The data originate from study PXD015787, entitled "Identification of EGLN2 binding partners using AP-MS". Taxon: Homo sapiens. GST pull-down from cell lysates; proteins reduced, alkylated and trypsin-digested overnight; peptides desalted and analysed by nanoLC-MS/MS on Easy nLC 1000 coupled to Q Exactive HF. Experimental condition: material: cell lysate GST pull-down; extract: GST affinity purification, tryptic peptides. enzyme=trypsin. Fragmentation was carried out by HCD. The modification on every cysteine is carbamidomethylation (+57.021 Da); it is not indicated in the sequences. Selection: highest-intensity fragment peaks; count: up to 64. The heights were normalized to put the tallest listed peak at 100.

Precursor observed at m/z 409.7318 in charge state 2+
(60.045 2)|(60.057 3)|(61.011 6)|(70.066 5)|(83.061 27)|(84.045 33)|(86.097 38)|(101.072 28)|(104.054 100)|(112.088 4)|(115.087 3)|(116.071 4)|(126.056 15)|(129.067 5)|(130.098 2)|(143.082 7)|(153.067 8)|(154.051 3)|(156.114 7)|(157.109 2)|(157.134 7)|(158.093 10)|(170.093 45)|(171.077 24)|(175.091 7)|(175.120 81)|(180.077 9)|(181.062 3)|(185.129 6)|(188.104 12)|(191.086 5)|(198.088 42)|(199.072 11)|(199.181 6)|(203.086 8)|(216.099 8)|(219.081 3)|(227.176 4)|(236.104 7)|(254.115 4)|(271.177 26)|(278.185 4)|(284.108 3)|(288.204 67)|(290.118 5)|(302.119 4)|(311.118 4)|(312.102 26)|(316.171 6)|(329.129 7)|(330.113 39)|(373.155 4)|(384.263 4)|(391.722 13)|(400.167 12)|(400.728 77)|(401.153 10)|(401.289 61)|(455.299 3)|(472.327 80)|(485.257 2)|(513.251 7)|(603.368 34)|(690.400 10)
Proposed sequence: GASMALLR (prob. 60%); GASAMLLR (prob. 15%)
Fragment annotation, taking the likeliest candidate:
| m/z | ion |
|---|---|
| 60.045 | imm S |
| 86.097 | imm L/I |
| 101.072 | a2 |
| 104.054 | imm M |
| 112.088 | imm R-17 |
| 129.067 | b2 |
| 157.109 | y1-18 |
| 157.134 | int. AL-28 |
| 158.093 | y1-17 |
| 175.091 | int. MA-28 |
| 175.120 | y1 |
| 185.129 | int. AL |
| 188.104 | a3 |
| 191.086 | int. SM-28 |
| 198.088 | b3-18 |
| 199.181 | int. LL-28 |
| 203.086 | int. MA |
| 216.099 | b3 |
| 219.081 | int. SM |
| 227.176 | int. LL |
| 271.177 | y2-17 |
| 288.204 | y2 |
| 290.118 | int. ASM |
| 316.171 | int. MAL |
| 329.129 | b4-18 |
| 384.263 | y3-17 |
| 400.167 | b5-18 |
| 400.728 | prec-18^2+ |
| 401.289 | y3 |
| 455.299 | y4-17 |
| 472.327 | y4 |
| 513.251 | b6-18 |
| 603.368 | y5 |
| 690.400 | y6 |